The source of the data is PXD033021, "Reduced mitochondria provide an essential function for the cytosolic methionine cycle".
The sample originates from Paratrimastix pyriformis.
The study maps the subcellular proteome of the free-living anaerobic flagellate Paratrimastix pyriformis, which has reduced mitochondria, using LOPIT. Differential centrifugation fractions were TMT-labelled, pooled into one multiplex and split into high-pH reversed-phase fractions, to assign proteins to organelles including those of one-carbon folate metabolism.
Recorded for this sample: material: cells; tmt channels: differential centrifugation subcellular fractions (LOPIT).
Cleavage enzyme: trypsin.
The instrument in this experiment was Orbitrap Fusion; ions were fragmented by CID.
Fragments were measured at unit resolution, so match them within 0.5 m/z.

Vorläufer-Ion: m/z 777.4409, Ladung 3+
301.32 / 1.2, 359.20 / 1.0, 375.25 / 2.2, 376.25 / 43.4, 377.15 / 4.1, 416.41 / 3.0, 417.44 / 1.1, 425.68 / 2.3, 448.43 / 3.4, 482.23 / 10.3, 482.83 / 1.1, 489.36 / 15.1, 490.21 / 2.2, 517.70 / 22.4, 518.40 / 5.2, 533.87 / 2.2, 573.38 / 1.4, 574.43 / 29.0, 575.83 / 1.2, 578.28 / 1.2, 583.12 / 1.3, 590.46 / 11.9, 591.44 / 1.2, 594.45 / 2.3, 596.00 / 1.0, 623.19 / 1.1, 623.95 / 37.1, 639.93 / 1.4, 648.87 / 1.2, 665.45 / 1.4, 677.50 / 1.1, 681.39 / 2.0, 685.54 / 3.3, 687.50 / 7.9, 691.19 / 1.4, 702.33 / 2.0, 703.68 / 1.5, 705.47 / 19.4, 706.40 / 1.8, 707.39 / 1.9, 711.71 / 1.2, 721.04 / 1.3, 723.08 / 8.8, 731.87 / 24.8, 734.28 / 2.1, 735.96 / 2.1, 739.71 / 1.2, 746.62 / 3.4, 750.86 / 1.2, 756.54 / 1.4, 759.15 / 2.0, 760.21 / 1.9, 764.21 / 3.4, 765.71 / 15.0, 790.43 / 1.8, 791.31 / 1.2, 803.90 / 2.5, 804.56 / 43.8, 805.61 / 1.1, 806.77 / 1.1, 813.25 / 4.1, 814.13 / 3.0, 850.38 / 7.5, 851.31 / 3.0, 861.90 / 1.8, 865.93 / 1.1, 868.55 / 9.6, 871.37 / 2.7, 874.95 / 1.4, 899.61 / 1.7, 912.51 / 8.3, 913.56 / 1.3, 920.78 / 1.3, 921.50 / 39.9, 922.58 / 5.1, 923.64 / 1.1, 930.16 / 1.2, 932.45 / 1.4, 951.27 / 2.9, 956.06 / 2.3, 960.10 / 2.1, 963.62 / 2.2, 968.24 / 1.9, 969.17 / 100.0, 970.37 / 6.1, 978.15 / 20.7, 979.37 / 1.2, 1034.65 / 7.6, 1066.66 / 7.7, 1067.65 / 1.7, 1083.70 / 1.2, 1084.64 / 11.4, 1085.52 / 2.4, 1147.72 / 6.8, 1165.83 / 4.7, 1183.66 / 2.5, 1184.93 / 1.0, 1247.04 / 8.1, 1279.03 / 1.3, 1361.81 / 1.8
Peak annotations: 376.25 -> y1 +K(tmt); 489.36 -> y2 +L; 590.46 -> y3 +T; 705.47 -> y4 +D; 868.55 -> y5 +Y; 1084.64 -> y7 +DT; 1183.66 -> y8 +V; 448.43 -> b2 +(tmt)-AF; 963.62 -> b7; 482.23 -> b7^2+; 1034.65 -> b8 +A; 517.70 -> b8^2+; 1147.72 -> b9 +L; 623.95 -> b10^2+ +V; 681.39 -> b11^2+ +D; 731.87 -> b12^2+ +T; 921.50 -> b15^2+ +YDT; 978.15 -> b16^2+ +L; 687.50 -> y4-H2O; 1066.66 -> y7-H2O; 723.08 -> b12-H2O^2+; 804.56 -> b13-H2O^2+; 912.51 -> b15-H2O^2+; 969.17 -> b16-H2O^2+; 574.43 -> b9^2+ or a4; 377.15 -> y1 iso1; 490.21 -> y2 iso1; 591.44 -> y3 iso1; 706.40 -> y4 iso1; 1067.65 -> y7-H2O iso1; 1085.52 -> y7 iso1
First choice: (tmt)-AFPGTFLALVDTYDTLK(tmt) - 0.99
PTMs: a TMT 6/10/11-plex tag on the N-terminus and a TMT 6/10/11-plex tag on K17
Chemical formula: C105[13C]8H174N20[15N]2O30
Theoretical neutral mass: 2329.2975 Da
Mass error: +1.4 ppm
Matched intensity: 76%
Bond coverage: 11 of 16
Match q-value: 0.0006
Neutral mass: 2329.301 Da